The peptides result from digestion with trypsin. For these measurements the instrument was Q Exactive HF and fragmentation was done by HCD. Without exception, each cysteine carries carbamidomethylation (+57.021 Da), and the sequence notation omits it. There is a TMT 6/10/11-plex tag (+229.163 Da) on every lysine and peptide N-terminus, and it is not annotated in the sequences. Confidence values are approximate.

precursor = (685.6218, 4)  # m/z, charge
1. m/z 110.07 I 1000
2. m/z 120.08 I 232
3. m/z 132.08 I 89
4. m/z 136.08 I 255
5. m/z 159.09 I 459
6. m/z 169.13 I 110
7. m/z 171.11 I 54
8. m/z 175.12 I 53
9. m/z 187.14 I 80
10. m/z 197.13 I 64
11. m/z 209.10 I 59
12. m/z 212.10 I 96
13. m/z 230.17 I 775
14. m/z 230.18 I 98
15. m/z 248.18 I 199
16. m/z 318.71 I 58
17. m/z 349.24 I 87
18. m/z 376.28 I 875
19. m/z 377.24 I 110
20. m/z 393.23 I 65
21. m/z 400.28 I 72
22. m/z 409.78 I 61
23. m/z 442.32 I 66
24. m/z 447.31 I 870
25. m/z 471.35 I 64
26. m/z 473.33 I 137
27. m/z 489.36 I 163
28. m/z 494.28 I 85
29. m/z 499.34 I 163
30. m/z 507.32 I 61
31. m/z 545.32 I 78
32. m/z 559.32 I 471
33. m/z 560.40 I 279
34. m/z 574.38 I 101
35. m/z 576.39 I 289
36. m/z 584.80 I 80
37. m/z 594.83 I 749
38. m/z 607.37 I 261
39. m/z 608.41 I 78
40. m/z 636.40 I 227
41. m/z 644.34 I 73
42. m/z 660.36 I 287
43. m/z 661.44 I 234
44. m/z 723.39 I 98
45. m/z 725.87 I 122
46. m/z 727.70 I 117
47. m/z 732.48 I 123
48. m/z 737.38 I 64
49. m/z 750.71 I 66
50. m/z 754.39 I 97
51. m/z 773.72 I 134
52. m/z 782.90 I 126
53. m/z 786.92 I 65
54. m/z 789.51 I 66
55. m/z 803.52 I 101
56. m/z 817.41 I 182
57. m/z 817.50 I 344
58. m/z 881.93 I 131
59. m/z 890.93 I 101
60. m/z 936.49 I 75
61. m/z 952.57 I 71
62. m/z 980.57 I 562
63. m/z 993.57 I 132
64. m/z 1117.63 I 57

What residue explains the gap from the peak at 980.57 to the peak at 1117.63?
The peaks are 137.06 apart, matching histidine (H) with residue mass 137.06.

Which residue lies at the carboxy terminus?
K, that is, lysine.

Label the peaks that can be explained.
y1 376.28 | y2 447.31 | y3 560.40 | y4 661.44 | y5 789.51 | b1 393.23 | b2 494.28 | b3 607.37 | b5 817.50 | b6 980.57 | b7 1117.63 | b7²⁺ 559.32 | b8²⁺ 594.83 | b9²⁺ 660.36 | b10²⁺ 725.87 | b11²⁺ 754.39 | b12²⁺ 782.90 | b14²⁺ 890.93 | b13-H2O²⁺ 817.41 | b14-H2O²⁺ 881.93 | a6 952.57 | int. VA 171.11 | int. HA 209.10 | Imm-H 110.07 | Imm-Y 136.08 | whole tag 230.17

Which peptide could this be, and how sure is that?
- YTLPLYHAMMGGSEVAQTLAK [very high]

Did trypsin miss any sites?
The peptide contains none.

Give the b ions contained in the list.
b1, b2, b3, b5, b6, b7, b8, b9, b10, b11, b12 and b14.